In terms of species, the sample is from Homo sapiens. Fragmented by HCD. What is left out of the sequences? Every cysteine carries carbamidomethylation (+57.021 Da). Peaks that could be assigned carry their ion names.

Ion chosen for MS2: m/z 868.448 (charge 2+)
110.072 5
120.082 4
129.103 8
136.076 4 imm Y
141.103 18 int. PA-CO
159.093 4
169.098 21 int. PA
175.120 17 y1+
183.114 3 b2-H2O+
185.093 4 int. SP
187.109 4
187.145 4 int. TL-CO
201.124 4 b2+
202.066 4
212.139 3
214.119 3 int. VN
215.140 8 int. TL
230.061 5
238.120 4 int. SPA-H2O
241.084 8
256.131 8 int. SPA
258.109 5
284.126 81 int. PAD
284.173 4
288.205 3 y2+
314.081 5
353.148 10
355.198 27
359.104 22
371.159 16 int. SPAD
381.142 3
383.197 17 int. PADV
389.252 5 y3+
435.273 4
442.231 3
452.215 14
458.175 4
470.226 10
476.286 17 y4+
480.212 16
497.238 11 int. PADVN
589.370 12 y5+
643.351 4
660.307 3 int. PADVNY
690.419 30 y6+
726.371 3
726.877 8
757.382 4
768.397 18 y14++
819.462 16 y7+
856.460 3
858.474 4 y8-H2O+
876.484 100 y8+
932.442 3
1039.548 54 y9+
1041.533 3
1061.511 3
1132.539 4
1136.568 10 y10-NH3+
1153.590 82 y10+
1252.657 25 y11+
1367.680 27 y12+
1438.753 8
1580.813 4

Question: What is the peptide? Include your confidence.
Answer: {"ISPADVNYGETLSTLR": 0.99}

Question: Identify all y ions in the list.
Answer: y1, y2, y3, y4, y5, y6, y7, y8, y9, y10, y11, y12 and y14.